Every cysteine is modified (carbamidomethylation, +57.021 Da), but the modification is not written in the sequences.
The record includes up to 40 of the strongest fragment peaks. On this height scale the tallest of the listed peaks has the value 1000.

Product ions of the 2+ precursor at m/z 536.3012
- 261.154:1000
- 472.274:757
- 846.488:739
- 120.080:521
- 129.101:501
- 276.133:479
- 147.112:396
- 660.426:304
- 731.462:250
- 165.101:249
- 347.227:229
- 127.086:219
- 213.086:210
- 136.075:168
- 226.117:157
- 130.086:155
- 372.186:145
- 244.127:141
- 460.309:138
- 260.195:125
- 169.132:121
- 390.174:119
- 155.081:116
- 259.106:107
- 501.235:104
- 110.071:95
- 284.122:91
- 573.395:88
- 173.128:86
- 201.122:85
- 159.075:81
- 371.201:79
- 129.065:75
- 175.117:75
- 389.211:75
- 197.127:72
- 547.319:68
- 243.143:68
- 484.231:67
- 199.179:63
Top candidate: AGPN[+0.9840]ASIISLK [very strong, 99%]
Modifications: deamidation on N4; Monoisotopic mass: 1070.5972 Da; Mass error: -8.7 ppm; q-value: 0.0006; Measured neutral mass: 1070.588 Da; Stretches of unproven order: A1-G2
Explained peaks:
m/z 129.065: b2
m/z 129.101: y1-H2O
m/z 130.086: y1-NH3
m/z 147.112: y1
m/z 226.117: b3
m/z 260.195: y2
m/z 284.122: internal PN[+0.9840]A
m/z 347.227: y3
m/z 460.309: y4
m/z 472.274: y9 2+
m/z 573.395: y5
m/z 660.426: y6
m/z 731.462: y7
m/z 846.488: y8

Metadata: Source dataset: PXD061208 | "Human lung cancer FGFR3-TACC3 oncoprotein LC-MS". The sample derives from Homo sapiens. Experimental condition: strain: A549; material: cell lysate immunoprecipitate; extract: anti-FLAG immunoprecipitation. Proteins were proteolysed with trypsin. Setup: Orbitrap Exploris 480, HCD.